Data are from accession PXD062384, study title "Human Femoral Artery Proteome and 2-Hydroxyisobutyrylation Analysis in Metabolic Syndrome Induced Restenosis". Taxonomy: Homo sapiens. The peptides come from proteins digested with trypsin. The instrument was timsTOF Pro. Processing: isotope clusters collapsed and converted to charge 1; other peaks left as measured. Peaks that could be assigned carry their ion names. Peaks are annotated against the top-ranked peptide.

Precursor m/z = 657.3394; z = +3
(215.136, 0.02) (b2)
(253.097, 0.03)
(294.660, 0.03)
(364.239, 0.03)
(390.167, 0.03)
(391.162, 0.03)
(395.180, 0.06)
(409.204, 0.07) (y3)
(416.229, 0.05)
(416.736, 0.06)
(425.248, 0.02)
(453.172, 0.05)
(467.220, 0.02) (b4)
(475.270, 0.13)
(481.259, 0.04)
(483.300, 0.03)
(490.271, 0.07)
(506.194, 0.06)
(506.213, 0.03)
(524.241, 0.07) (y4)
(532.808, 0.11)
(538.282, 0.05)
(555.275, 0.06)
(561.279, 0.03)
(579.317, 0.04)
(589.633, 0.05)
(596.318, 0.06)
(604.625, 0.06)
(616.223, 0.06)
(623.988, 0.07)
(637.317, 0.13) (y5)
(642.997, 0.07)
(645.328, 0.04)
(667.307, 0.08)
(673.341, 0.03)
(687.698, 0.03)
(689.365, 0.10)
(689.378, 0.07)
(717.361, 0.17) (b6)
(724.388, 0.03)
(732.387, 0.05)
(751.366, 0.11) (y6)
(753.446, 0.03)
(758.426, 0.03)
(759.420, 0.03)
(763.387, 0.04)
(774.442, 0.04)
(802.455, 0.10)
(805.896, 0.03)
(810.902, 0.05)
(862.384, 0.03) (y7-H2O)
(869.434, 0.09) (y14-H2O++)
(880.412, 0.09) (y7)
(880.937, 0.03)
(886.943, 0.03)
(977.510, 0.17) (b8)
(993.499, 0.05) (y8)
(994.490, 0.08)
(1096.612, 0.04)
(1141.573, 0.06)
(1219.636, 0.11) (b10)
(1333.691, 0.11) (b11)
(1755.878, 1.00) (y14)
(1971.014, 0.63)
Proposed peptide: TIHDLHLFIENIDFN(deam)K
Confidence: probable
Precursor mass error: +0.9 ppm | Share of listed intensity explained: 42% | Backbone bonds with an ion: 9 of 15 | Protein match: Apolipoprotein B-100 (APOB, P04114) | Protein positions: 2225-2240 | Species: Homo sapiens | Measured neutral mass: 1968.996 Da | Stretches of unproven order: T1-I2, H3-D4, L5-H6, L7-F8, F14-K16